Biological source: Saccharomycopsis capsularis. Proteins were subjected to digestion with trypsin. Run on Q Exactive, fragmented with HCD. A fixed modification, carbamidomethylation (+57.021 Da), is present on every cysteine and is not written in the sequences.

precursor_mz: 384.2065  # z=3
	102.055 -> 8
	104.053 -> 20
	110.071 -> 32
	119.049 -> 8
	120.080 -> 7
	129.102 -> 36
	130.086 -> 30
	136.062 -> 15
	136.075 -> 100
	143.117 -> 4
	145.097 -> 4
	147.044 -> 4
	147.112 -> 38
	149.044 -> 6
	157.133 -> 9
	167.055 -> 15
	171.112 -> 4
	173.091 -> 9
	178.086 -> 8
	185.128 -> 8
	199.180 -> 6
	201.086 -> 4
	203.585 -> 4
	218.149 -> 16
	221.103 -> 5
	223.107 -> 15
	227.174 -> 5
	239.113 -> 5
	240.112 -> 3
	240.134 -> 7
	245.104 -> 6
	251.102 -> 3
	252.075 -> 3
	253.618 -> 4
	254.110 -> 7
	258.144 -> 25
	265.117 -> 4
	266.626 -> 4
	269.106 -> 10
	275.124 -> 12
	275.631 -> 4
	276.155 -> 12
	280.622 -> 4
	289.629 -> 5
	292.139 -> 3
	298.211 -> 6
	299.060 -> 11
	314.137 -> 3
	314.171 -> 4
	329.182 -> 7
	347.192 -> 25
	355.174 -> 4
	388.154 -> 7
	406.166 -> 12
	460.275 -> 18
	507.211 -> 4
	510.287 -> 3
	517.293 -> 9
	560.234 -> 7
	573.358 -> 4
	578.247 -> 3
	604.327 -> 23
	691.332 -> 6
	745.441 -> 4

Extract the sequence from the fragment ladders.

The 3+ precursor ion, m/z 384.2065, has neutral mass 1149.598 Da.

y series | from C-terminus | start H2O + H+ (19.018):
y1 147.112: +128.094 = K
y2 276.155: +129.043 = E
y3 347.192: +71.037 = A
y4 460.275: +113.083 = L/I
y5 573.358: +113.083 = L/I
y7 745.441: +172.083 = tentatively A + T, order unknown
What is left from the last y ion to MH+: 405.16 = an unread stretch

b-ion ladder, read starting at the N-terminus, from a single proton (1.007):
b2 269.106: +268.099 = tentatively H + M, order unknown
b3 406.166: +137.060 = H
b4 507.211: +101.045 = T
b5 578.247: +71.036 = A
b6 691.332: +113.085 = L/I

So far the sequence reads <268.099>HTALLAEK, with masses in place of the unread parts. I and L are not distinguished.

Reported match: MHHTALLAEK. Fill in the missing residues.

268.099: MH, 268.099 by calculation
The peptide's calculated mass is 1149.596 Da.

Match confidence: near certain, 99%
Fragment matches:
102.055,imm. E
104.053,imm. M
110.071,imm. H
129.102,y1-H2O
130.086,y1-NH3
145.097,internal TA-CO
147.112,y1
157.133,internal AL-CO
173.091,internal TA
185.128,internal AL
199.180,internal LL-CO
201.086,internal AE
203.585,b3(2+)
221.103,internal HT-H2O
227.174,internal LL
239.113,internal HT
245.104,b4-H2O(2+)
254.110,b4(2+)
258.144,y2-H2O
269.106,b2
275.124,internal HH
276.155,y2
280.622,b5-H2O(2+)
289.629,b5(2+)
298.211,internal ALL
314.171,internal LAE
329.182,y3-H2O
347.192,y3
388.154,b3-H2O
406.166,b3
460.275,y4
507.211,b4
510.287,y9(2+)
560.234,b5-H2O
573.358,y5
578.247,b5
691.332,b6
745.441,y7